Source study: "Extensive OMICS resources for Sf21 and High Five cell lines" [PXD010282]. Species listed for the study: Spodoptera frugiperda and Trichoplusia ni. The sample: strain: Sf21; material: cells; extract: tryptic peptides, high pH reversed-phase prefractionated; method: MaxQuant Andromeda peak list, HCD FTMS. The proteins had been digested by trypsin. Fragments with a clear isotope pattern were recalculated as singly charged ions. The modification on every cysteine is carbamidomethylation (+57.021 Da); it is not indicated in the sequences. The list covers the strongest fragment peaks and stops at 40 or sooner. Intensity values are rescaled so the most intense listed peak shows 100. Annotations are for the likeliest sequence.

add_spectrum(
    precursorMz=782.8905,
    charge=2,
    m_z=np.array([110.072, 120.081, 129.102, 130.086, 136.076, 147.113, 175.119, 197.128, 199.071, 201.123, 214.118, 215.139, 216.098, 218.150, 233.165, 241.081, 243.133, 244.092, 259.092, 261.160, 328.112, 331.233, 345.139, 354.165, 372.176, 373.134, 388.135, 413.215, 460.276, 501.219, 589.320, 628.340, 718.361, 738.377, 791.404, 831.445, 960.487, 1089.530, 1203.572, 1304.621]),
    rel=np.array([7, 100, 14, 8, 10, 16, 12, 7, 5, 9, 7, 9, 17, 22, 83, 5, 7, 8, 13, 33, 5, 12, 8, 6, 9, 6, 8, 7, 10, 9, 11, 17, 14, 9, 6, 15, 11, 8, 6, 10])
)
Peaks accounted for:
147.113,y1
218.150,y2
331.233,y3
460.276,y4
589.320,y5
718.361,y6
831.445,y7
960.487,y8
1089.530,y9
1203.572,y10
1304.621,y11
261.160,b2
129.102,y1-H2O
130.086,y1-NH3
201.123,y2-NH3
233.165,a2
197.128,internal-LT-H2O
215.139,internal-LT
216.098,internal-TN
241.081,internal-EE-H2O
243.133,internal-EL
244.092,internal-NE
259.092,internal-EE
345.139,internal-TNE
354.165,internal-EEL-H2O
372.176,internal-EEL
373.134,internal-NEE
388.135,internal-EEE
501.219,internal-EELE
120.081,Imm-F
Peptide candidates:
1. FLTNEELEEEIAK, 0.99
PTMs: none
Monoisotopic mass: 1563.7668 Da
Error: -0.2 ppm
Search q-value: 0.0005
Observed mass: 1563.766 Da